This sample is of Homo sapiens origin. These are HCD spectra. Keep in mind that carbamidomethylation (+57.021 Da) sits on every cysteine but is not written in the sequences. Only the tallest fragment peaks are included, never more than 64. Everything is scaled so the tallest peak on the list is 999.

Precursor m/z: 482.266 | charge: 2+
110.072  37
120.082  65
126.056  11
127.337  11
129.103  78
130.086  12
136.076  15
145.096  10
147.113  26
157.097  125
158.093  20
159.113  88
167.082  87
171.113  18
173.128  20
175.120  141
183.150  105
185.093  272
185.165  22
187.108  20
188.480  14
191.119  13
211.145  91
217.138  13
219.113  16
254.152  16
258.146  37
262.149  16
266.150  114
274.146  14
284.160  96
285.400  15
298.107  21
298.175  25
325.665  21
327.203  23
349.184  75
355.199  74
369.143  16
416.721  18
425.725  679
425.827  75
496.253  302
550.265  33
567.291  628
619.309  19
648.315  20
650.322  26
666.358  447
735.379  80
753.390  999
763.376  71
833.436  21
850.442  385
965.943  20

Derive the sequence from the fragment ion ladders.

The neutral mass is 962.517 Da for the 2+ precursor at m/z 482.266.

y ions, from the C-terminus, starting at water plus a proton (19.018):
y1 175.120: +156.102 = R
y2 262.149: +87.029 = S
y3 349.184: +87.035 = S
y4 496.253: +147.069 = F
y5 567.291: +71.038 = A
y6 666.358: +99.067 = V
y7 753.390: +87.032 = S
y8 850.442: +97.052 = P
Intact peptide (MH+) less the final y ion: 113.08 = L/I

b ions in order from the N-terminus, measured from a proton (1.007):
b2 211.145: +210.138 = possibly L/I + P (order not shown)
b3 298.175: +87.030 = S

Peptide matched to the spectrum: IPSVAFSSR, computed mass 962.519 Da. Note that the steps do not separate L from I.

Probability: 99%
Identified fragments: 120.08 is imm(F); 157.10 is int(PS-CO); 158.09 is y(1)-NH3; 159.11 is int(SV-CO); 167.08 is int(PS-H2O); 171.11 is int(VA); 175.12 is y(1); 183.15 is a(2); 185.09 is int(PS); 187.11 is int(SV); 191.12 is int(AF-CO); 211.15 is b(2); 219.11 is int(AF); 258.15 is int(SVA); 262.15 is y(2); 266.15 is int(PSV-H2O); 284.16 is int(PSV); 298.18 is b(3); 349.18 is y(3); 355.20 is int(PSVA); 416.72 is y(8)-H2O++; 425.73 is y(8)++; 496.25 is y(4); 550.27 is y(5)-NH3; 567.29 is y(5); 666.36 is y(6); 735.38 is y(7)-H2O; 753.39 is y(7); 850.44 is y(8)